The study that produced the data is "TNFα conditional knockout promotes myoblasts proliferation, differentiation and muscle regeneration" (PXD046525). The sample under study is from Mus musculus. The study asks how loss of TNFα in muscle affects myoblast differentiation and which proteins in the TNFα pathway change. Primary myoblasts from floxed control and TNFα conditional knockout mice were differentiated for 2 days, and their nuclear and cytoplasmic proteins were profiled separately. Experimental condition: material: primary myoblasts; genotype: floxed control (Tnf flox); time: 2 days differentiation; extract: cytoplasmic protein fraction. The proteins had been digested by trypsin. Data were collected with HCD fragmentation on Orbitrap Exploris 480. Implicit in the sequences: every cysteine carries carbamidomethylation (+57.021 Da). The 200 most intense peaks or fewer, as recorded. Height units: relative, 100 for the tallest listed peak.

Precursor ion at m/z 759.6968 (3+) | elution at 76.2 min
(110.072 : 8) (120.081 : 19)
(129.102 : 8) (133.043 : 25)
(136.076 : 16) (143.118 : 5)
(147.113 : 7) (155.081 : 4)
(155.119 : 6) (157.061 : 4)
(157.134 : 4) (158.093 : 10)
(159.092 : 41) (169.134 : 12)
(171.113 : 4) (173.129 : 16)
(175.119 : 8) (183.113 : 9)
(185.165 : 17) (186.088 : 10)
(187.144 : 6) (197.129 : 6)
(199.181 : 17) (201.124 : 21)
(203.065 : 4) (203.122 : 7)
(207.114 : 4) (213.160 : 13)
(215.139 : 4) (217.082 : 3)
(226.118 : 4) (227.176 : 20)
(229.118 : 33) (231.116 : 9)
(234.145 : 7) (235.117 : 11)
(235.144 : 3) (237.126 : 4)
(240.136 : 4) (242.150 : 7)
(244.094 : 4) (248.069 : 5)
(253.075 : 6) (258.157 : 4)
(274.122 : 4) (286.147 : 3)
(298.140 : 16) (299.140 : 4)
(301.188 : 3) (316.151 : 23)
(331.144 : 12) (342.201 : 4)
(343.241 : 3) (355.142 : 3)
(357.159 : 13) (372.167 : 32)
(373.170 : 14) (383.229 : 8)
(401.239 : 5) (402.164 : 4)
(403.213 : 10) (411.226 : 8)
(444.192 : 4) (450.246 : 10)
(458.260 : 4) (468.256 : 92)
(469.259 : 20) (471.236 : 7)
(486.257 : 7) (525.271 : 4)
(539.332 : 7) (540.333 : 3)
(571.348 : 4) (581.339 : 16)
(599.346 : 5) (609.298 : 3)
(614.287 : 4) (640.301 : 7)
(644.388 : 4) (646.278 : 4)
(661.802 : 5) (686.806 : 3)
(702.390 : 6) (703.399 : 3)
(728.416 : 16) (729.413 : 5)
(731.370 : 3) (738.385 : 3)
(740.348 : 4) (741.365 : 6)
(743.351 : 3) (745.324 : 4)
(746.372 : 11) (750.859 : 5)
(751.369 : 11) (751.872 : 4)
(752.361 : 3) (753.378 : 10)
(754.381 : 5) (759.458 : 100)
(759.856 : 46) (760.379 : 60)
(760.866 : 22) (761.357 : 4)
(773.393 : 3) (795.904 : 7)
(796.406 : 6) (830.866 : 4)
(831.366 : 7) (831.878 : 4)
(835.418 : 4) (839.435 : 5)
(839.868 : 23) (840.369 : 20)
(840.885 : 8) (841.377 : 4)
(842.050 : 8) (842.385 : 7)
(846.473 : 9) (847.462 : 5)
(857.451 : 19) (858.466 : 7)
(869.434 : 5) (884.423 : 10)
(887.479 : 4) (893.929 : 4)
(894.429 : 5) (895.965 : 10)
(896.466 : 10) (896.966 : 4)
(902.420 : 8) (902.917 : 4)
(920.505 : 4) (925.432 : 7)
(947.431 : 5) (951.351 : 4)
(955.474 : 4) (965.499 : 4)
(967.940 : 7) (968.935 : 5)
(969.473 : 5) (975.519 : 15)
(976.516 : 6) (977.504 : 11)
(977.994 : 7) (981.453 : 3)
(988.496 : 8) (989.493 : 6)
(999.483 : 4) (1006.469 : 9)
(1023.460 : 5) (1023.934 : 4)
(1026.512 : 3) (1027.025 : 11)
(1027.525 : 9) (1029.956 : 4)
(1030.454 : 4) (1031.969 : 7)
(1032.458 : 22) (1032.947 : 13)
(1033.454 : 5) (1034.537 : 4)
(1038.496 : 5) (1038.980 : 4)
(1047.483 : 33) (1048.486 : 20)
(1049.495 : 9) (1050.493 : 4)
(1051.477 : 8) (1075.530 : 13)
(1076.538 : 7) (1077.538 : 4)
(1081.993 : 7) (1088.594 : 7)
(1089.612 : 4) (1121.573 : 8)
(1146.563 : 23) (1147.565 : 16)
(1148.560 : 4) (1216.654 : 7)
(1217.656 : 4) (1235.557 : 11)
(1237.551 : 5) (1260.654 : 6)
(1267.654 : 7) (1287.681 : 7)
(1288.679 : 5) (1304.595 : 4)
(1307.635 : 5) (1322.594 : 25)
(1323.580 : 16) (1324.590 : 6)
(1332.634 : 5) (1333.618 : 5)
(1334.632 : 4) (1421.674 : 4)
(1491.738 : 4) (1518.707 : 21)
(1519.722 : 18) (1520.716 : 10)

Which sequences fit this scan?
LDSLGLCPVSCSMEFIPHSK
Estimated probability: 0.99
Not ruled out: none in contention

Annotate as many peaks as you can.
468.256 y_4; 229.118 b_2; 1322.594 y_11; 133.043 imm. C(cam); 839.868 y_14++; 316.151 b_3; 1518.707 y_13; 201.124 a_2; 469.259 y_4 isotope; 840.369 y_14++ isotope; 857.451 y_7; 120.081 imm. F; 1519.722 y_13 isotope; 298.140 b_3-H2O; 581.339 y_5; 728.416 y_6; 373.170 internal DSLG; 1075.530 y_9; 357.159 internal CPV; 331.144 internal GLC; 1235.557 y_10; 1520.716 y_13 2nd isotope; 450.246 y_4-H2O; 110.072 imm. H; 988.496 y_8; 129.102 y_1-H2O; 411.226 b_4-H2O; 147.113 y_1; 486.257 b_5; 234.145 y_2; 1076.538 y_9 isotope; 831.366 y_14-NH3++; 989.493 y_8 isotope; 741.365 b_7-H2O; 729.413 y_6 isotope; 750.859 y_13-H2O++; 839.435 y_7-H2O; 661.802 y_11++; 599.346 b_6; 299.140 b_3-H2O isotope; 1077.538 y_9 2nd isotope; 1421.674 y_12; 226.118 y_4-NH3++; 444.192 internal CPVS; 458.260 a_5; 571.348 a_6; 830.866 y_14-H2O++
Apparently also in the isolation window: VMAGALEGDLFIGPK, 2+, precursor 759.41. Ions: 231.116 b_2; 301.188 y_3; 846.473 y_8; 975.519 y_9; 1088.594 y_10; 1216.654 y_12